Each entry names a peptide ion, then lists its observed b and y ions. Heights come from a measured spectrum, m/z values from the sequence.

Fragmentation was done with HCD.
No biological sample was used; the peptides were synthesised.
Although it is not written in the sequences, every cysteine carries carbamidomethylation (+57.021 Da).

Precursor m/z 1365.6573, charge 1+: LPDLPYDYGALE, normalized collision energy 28
<peaks>
211.144 ; intensité 50 = b_2+
326.171 ; intensité 400 = b_3+
439.255 ; intensité 280 = b_4+
536.308 ; intensité 70 = b_5+
552.266 ; intensité 70 = y_5+
699.371 ; intensité 180 = b_6+
814.398 ; intensité 480 = b_7+
927.409 ; intensité 999 = y_8+
977.461 ; intensité 230 = b_8+
1034.483 ; intensité 100 = b_9+
1040.494 ; intensité 130 = y_9+
1105.520 ; intensité 420 = b_10+
1218.604 ; intensité 250 = b_11+
1252.573 ; intensité 110 = y_11+
</peaks>

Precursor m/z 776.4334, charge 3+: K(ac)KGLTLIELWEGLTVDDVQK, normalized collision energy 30
<peaks>
147.113 ; intensité 160 = y_1+
275.171 ; intensité 140 = y_2+
342.226 ; intensité 30 = b_6++
356.229 ; intensité 40 = b_3+
374.240 ; intensité 120 = y_3+
398.768 ; intensité 100 = b_7++
463.289 ; intensité 290 = b_8++
469.313 ; intensité 40 = b_4+
489.267 ; intensité 170 = y_4+
519.832 ; intensité 150 = b_9++
570.361 ; intensité 90 = b_5+
604.294 ; intensité 330 = y_5+
612.871 ; intensité 170 = b_10++
677.392 ; intensité 90 = b_11++
683.445 ; intensité 300 = b_6+
703.362 ; intensité 420 = y_6+
705.903 ; intensité 70 = b_12++
796.529 ; intensité 300 = b_7+
804.410 ; intensité 609 = y_7+
917.494 ; intensité 180 = y_8+
925.572 ; intensité 689 = b_8+
974.515 ; intensité 999 = y_9+
1038.656 ; intensité 689 = b_9+
1103.558 ; intensité 460 = y_10+
1224.735 ; intensité 160 = b_10+
1289.637 ; intensité 230 = y_11+
1410.799 ; intensité 30 = b_12+
</peaks>

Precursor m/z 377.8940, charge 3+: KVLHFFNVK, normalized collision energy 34
<peaks>
147.113 ; intensité 719 = y_1+
228.171 ; intensité 110 = b_2+
239.660 ; intensité 49 = b_4++
246.181 ; intensité 366 = y_2+
313.195 ; intensité 37 = b_5++
327.684 ; intensité 49 = y_5++
341.255 ; intensité 98 = b_3+
360.224 ; intensité 378 = y_3+
386.729 ; intensité 37 = b_6++
396.214 ; intensité 999 = y_6++
443.750 ; intensité 24 = b_7++
452.756 ; intensité 158 = y_7++
478.314 ; intensité 256 = b_4+
502.290 ; intensité 73 = y_8++
507.293 ; intensité 780 = y_4+
625.382 ; intensité 85 = b_5+
654.361 ; intensité 768 = y_5+
772.450 ; intensité 49 = b_6+
791.420 ; intensité 292 = y_6+
886.493 ; intensité 49 = b_7+
904.504 ; intensité 49 = y_7+
</peaks>

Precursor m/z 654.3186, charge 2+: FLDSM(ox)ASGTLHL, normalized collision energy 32
<peaks>
132.102 ; intensité 40 = y_1+
261.160 ; intensité 350 = b_2+
269.161 ; intensité 460 = y_2+
376.187 ; intensité 200 = b_3+
382.245 ; intensité 110 = y_3+
423.213 ; intensité 30 = y_8++
463.219 ; intensité 30 = b_4+
466.729 ; intensité 70 = y_9++
483.293 ; intensité 40 = y_4+
524.242 ; intensité 30 = y_10++
540.314 ; intensité 170 = y_5+
580.784 ; intensité 70 = y_11++
610.254 ; intensité 20 = b_5+
627.346 ; intensité 320 = y_6+
698.383 ; intensité 440 = y_7+
845.419 ; intensité 160 = y_8+
926.392 ; intensité 10 = b_9+
932.451 ; intensité 320 = y_9+
1047.478 ; intensité 999 = y_10+
1160.562 ; intensité 130 = y_11+
</peaks>

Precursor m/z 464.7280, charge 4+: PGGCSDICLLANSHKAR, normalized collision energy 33
<peaks>
155.081 ; intensité 20 = b_2+
175.119 ; intensité 100 = y_1+
212.103 ; intensité 50 = b_3+
246.156 ; intensité 120 = y_2+
256.159 ; intensité 50 = y_4++
299.675 ; intensité 60 = y_5++
356.696 ; intensité 170 = y_6++
372.134 ; intensité 190 = b_4+
374.251 ; intensité 140 = y_3+
390.545 ; intensité 30 = y_10+++
392.215 ; intensité 549 = y_7++
448.757 ; intensité 689 = y_8++
459.166 ; intensité 100 = b_5+
505.299 ; intensité 360 = y_9++
511.310 ; intensité 150 = y_4+
574.193 ; intensité 999 = b_6+
585.314 ; intensité 300 = y_10++
598.342 ; intensité 200 = y_5+
641.856 ; intensité 20 = y_11++
687.277 ; intensité 110 = b_7+
712.385 ; intensité 320 = y_6+
783.422 ; intensité 529 = y_7+
847.307 ; intensité 40 = b_8+
896.506 ; intensité 260 = y_8+
1009.590 ; intensité 30 = y_9+
</peaks>

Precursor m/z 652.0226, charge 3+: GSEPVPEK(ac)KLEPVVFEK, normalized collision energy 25
<peaks>
145.061 ; intensité 40 = b_2+
147.113 ; intensité 30 = y_1+
274.103 ; intensité 30 = b_3+
359.710 ; intensité 40 = y_6++
423.224 ; intensité 10 = y_3+
470.225 ; intensité 40 = b_5+
618.827 ; intensité 40 = b_11++
629.874 ; intensité 50 = y_10++
718.413 ; intensité 100 = y_6+
742.922 ; intensité 829 = y_12++
792.456 ; intensité 170 = y_13++
840.982 ; intensité 999 = y_14++
847.456 ; intensité 40 = y_7+
905.503 ; intensité 60 = y_15++
960.540 ; intensité 30 = y_8+
</peaks>